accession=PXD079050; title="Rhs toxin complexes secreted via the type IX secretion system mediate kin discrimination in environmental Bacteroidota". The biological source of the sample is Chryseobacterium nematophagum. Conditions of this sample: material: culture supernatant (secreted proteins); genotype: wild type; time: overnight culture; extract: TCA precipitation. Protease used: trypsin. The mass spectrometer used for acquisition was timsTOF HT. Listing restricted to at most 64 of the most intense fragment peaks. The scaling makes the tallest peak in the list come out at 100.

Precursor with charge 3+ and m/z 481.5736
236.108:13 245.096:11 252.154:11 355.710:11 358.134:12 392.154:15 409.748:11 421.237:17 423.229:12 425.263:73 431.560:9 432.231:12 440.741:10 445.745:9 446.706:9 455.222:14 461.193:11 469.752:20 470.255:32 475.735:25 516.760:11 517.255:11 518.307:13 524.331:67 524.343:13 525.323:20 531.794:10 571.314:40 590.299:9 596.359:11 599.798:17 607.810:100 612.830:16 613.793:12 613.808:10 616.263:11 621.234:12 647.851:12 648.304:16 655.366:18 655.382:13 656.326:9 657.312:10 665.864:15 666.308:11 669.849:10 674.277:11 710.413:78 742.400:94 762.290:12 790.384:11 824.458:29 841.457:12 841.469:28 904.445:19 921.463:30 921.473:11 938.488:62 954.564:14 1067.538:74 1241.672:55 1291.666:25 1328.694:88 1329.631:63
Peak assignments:
ion	m/z
y5^2+	355.710
ENN internal	358.134
y3	425.263
y7^2+	469.752
y4	524.331
y9^2+	607.810
y10-H2O^2+	656.326
y5	710.413
y6	824.458
y7-NH3	921.473
y7	938.488
y8	1067.538
y10	1329.631
ID: IDFENNWVHLR (high, 90%)
Molecular formula: C66H95N19O18 | Error: -7.8 ppm | Organism: Chryseobacterium nematophagum | Stretches of unproven order: H9-R11
Likely interfering peptide: LSTGELVSHFVPR (3+, m/z 481.26): y4 518.307, y5 655.366, y6 742.400, y7 841.469, y11 1241.672, y12 1328.694